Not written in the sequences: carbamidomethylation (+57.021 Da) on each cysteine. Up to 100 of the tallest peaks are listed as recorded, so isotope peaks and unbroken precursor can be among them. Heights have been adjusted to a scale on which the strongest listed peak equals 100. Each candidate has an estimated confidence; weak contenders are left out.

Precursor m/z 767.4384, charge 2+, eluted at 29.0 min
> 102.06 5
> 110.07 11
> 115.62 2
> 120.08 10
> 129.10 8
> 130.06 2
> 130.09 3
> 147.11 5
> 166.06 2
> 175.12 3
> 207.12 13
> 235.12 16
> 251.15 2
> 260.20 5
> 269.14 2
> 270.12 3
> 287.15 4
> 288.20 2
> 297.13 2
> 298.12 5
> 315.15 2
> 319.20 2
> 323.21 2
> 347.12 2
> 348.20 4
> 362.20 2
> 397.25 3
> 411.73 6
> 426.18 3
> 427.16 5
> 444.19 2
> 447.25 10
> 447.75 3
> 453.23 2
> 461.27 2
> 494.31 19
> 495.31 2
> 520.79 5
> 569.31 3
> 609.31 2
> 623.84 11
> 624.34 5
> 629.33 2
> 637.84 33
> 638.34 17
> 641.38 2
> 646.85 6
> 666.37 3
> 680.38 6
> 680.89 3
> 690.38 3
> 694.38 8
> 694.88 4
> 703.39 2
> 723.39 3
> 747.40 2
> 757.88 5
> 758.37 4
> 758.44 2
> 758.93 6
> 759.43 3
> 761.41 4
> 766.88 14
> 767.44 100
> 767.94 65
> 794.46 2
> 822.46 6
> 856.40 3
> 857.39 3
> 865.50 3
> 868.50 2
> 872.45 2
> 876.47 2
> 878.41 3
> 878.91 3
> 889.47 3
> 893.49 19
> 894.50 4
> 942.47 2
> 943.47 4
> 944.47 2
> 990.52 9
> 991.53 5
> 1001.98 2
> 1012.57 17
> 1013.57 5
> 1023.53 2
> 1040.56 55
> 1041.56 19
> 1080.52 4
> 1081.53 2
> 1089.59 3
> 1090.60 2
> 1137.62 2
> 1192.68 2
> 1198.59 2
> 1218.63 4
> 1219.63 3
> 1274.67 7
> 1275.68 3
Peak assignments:
- y1, 147.11
- y2, 260.20
- y3, 397.25
- y4, 494.31
- y5, 641.38
- y8, 868.50
- y11, 1192.68
- b6, 666.37
- b7, 723.39
- b7^2, 362.20
- b8, 822.46
- b8^2, 411.73
- b9, 893.49
- b9^2, 447.25
- b10, 1040.56
- b10^2, 520.79
- b11, 1137.62
- b11^2, 569.31
- b12, 1274.67
- b12^2, 637.84
- b13^2, 694.38
- y1-18, 129.10
- y1-17, 130.09
- y7-17, 794.46
- b9-17, 876.47
- b10-17, 1023.53
- b12-17^2, 629.33
- a9, 865.50
- a10, 1012.57
- p-18^2, 758.44
- p^2, 767.44
- int. PH-28, 207.12
- int. PH, 235.12
- int. HI, 251.15
- int. PHI, 348.20
- int. AFPH, 453.23
- immonium H, 110.07
- immonium F, 120.08
- b9^2 M+1, 447.75
- y4 M+1, 495.31
- b12^2 M+1, 638.34
- b13^2 M+1, 694.88
- p^2 M+1, 767.94
- b9 M+1, 894.50
- a10 M+1, 1013.57
- b10 M+1, 1041.56
- b12 M+1, 1275.68
Match: RANPQVGVAFPHIK
Match confidence: high, 99%
PTMs: none
Molecular formula: C70H112N22O17
Theoretical neutral mass: 1532.8576 Da
Precursor error: +3.0 ppm
Share of listed intensity explained: 73%
Bond coverage: 9 of 13
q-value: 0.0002

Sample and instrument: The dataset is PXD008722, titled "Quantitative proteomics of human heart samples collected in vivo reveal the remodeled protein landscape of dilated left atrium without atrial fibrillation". The sample under study is from Homo sapiens. Conditions of this sample: material: right atrium biopsy; clinical group: mitral valve regurgitation; fraction: 5. Cleaved with trypsin. Fragmentation by HCD; spectra measured on Q Exactive.